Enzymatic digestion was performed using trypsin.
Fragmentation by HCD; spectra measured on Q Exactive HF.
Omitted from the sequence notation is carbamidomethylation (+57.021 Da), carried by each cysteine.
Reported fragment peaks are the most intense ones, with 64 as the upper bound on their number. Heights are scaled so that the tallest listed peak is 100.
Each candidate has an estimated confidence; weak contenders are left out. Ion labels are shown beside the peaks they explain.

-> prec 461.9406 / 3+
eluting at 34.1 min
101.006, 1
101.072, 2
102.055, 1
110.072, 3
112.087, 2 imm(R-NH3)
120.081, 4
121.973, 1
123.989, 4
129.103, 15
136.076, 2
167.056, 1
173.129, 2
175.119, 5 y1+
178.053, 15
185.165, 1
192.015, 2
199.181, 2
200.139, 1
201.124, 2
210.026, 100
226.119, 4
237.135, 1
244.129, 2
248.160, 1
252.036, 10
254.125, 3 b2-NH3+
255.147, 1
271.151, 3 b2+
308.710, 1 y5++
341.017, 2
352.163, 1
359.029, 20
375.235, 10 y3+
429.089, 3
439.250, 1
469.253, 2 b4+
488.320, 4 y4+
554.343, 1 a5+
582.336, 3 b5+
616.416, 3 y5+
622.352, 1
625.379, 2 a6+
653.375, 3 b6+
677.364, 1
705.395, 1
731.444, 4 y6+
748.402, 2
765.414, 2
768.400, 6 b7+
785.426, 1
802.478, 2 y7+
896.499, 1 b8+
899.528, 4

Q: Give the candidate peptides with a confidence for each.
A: NRPTLADKISLR (confidence 0.99)

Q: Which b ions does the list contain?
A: b2, b4, b5, b6, b7 and b8.